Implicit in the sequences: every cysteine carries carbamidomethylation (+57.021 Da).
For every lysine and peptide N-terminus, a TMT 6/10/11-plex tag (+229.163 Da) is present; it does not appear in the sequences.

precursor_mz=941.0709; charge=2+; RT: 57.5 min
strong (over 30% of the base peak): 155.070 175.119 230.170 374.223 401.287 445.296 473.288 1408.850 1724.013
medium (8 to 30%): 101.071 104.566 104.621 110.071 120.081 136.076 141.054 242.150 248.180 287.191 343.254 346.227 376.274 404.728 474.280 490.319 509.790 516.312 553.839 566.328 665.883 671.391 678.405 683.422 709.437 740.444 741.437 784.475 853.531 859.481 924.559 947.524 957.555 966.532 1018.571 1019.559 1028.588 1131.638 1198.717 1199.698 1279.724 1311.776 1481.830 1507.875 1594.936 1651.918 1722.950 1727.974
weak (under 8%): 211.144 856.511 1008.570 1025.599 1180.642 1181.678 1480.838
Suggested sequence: GSVPLGLATVLQDLLR [99%]
Mass error: -1.3 ppm
Backbone bonds with an ion: 12 of 15
Protein match: Charged multivesicular body protein 7 (CHMP7, Q8WUX9)
Location: 85-100
Protein's organism: Homo sapiens
Measured neutral mass: 1880.127 Da
Residues the ladder does not order: V10-Q12
Interpreted peaks:
immonium Q 101.071
y1 175.119
int(PL) 211.144
tag ion 230.170
int(LQ) 242.150
b1 287.191
a2 346.227
b2 374.223
y3 401.287
a3 445.296
b3 473.288
y4 516.312
b5 683.422
b6 740.444
b7 853.531
y7 856.511
b8 924.559
y8 957.555
b9 1025.599
y9 1028.588
y11-NH3 1181.678
y11 1198.717
y12 1311.776
y13 1408.850
b13 1480.838
b13+i 1481.830
y15 1594.936

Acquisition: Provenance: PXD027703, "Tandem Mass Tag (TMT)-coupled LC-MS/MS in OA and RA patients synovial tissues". The sample was taken from Homo sapiens. Sample conditions: run type: fraction series; material: synovial tissue; mixed groups: rheumatoid arthritis pools and osteoarthritis pools; extract: high pH reversed-phase peptide fraction. Cleaved with trypsin. MS2 spectra: HCD, acquired on Q Exactive.